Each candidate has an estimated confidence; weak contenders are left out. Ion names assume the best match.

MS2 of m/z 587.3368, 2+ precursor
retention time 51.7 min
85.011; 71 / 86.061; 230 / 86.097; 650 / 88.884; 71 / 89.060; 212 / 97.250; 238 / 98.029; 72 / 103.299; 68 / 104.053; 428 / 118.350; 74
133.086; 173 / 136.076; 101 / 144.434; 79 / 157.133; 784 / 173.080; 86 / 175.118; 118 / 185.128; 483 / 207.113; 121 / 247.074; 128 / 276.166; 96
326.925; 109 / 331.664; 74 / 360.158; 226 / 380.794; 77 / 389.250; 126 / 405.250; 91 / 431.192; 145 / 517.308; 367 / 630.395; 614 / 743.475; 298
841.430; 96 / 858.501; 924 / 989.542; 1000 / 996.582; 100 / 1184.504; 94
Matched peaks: 175.118: y1 | 276.166: y2 | 389.250: y3 | 517.308: y4 | 630.395: y5 | 743.475: y6 | 858.501: y7 | 989.542: y8 | 185.128: b2 | 431.192: b4 | 157.133: a2 | 247.074: int. MD | 360.158: int. LMD | 86.097: L/I immonium | 104.053: M immonium
Assignment: ALMDLLQLTR (firm, 99%)
Mods: none; Chemical formula: C51H92N14O15S; Precursor mass error: +0.3 ppm; Bonds covered: 8 of 9; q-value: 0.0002

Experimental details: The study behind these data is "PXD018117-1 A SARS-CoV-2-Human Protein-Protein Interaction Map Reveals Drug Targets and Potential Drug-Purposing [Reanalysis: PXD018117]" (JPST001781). Cleaved with trypsin. Measured on Q Exactive Plus.